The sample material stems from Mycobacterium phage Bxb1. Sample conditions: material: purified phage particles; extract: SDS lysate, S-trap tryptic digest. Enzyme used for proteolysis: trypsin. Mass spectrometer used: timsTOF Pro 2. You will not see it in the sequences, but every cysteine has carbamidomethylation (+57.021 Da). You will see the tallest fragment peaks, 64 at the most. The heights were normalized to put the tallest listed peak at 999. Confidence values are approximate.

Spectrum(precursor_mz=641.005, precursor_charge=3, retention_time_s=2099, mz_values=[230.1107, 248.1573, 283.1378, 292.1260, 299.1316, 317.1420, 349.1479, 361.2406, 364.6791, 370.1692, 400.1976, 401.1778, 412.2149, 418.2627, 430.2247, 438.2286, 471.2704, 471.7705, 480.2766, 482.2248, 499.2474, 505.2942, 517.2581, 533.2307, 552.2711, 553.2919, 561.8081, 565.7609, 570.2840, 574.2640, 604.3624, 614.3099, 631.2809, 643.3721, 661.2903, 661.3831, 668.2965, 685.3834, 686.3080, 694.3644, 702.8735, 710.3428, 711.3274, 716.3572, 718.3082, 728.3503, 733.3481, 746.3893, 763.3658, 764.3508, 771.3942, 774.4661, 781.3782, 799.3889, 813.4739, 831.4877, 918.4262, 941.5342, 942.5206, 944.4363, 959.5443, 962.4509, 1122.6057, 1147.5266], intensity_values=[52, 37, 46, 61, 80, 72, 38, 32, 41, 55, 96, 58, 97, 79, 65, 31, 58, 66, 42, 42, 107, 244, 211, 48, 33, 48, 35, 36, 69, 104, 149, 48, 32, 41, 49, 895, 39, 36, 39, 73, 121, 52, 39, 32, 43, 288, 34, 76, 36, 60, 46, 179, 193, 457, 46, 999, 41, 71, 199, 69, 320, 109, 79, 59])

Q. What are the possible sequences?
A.
#1 TQSISPNAYQGLGVSGLTK (prob. 99%)

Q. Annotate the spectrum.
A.
| m/z | ion |
|---|---|
| 831.4877 | y9 |
| 661.3831 | y7 |
| 799.3889 | b8 |
| 959.5443 | y10 |
| 728.3503 | b7 |
| 505.2942 | y5 |
| 517.2581 | b5 |
| 942.5206 | y10-NH3 |
| 781.3782 | b8-H2O |
| 774.4661 | y8 |
| 604.3624 | y6 |
| 702.8735 | y14 2+ |
| 962.4509 | b9 |
| 499.2474 | b5-H2O |
| 412.2149 | b4-H2O |
| 299.1316 | b3-H2O |
| 1122.6057 | y11 |
| 418.2627 | y4 |
| 746.3893 | y15 2+ |
| 694.3644 | y14-NH3 2+ |
| 317.1420 | b3 |
| 941.5342 | y10-H2O |
| 944.4363 | b9-H2O |
| 471.7705 | y10-H2O 2+ isotope |
| 430.2247 | b4 |
| 292.1260 | int(YQ) |
| 1147.5266 | b11 |
| 471.2704 | y10-H2O 2+ |
| 370.1692 | int(SPNA) |
| 710.3428 | b7-H2O |
| 230.1107 | b2 |
| 614.3099 | b6 |
| 553.2919 | y11-NH3 2+ |
| 771.3942 | a8 |
| 283.1378 | int(PNA) |
| 813.4739 | y9-H2O |
| 480.2766 | y10 2+ |
| 643.3721 | y7-H2O |
| 711.3274 | b7-NH3 |
| 349.1479 | int(NAY) |
| 248.1573 | y2 |
| 561.8081 | y11 2+ |
| 631.2809 | int(PNAYQG) |
| 361.2406 | y3 |